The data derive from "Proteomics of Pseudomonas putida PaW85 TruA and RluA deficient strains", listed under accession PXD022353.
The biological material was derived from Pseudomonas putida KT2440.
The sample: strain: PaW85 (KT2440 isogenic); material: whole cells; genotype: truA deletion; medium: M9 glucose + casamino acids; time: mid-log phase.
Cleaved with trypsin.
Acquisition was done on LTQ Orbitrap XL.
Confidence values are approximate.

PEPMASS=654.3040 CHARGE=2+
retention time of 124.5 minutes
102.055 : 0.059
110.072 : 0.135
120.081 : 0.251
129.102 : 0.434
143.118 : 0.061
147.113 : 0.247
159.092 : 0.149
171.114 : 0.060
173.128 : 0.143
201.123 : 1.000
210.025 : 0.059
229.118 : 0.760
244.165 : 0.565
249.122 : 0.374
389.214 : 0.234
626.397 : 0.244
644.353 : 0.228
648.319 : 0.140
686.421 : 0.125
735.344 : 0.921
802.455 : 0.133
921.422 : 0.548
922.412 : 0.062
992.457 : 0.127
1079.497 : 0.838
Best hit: VESAWSC[Carbamidomethyl]VRVD (prob. 0.99)
Molecular formula: C55H86N16O19S
Monoisotopic mass: 1306.5976 Da
Precursor error: -3.2 ppm
Share of listed intensity explained: 60%
Cleavages seen: 6 of 10
Protein match: dGMP, dTMP, dhydroxyCMP kinase (PP_1964, Q88LG8)
Position in protein: 257-267
Observed mass: 1306.593 Da
Ion assignments: 102.055 [immonium E] | 159.092 [immonium W] | 201.123 [a2] | 229.118 [b2] | 389.214 [y3] | 648.319 [y5] | 735.344 [y6] | 921.422 [y7] | 992.457 [y8] | 1079.497 [y9]